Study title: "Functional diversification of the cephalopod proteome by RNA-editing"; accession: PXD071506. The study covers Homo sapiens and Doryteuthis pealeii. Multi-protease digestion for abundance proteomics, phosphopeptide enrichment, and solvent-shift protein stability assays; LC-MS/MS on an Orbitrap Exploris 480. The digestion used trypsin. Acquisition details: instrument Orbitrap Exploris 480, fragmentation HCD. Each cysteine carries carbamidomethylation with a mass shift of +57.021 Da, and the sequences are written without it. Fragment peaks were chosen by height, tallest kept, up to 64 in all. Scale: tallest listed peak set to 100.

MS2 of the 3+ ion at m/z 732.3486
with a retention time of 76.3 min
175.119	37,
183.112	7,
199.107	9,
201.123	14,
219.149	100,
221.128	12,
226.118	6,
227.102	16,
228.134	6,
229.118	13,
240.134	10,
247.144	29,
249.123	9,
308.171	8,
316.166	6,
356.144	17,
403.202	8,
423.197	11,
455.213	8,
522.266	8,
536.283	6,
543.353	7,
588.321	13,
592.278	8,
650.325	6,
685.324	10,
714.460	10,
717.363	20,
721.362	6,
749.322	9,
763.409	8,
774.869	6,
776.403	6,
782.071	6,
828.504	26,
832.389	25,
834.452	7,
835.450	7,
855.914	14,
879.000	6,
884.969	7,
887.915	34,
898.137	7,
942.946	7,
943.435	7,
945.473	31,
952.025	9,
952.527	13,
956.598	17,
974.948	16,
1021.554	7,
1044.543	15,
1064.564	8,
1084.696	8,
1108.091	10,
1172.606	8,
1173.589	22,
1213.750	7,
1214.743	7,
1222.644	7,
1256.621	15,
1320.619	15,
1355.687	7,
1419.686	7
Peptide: FVSSPEEVM(ox)EVIDEGKNNR
Chance of being right: 99%
Molecular formula: C92H147N25O35S
Bonds covered: 13 of 18
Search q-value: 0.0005
Fragment ions: 175.12 is y1, 403.20 is y3, 588.32 is y5, 717.36 is y6, 832.39 is y7, 945.47 is y8, 1044.54 is y9, 1173.59 is y10, 1320.62 is y11, 1419.69 is y12, 774.87 is y13++, 887.92 is y15++, 974.95 is y17++, 247.14 is b2, 1256.62 is y11-CH4SO, 1355.69 is y12-CH4SO, 855.91 is y15-CH4SO++, 942.95 is y17-CH4SO++, 316.17 is b3-H2O, 219.15 is a2, 199.11 is int PE-CO, 201.12 is int EV-CO, 227.10 is int PE, 229.12 is int EV, 356.14 is int PEE, 455.21 is int PEEV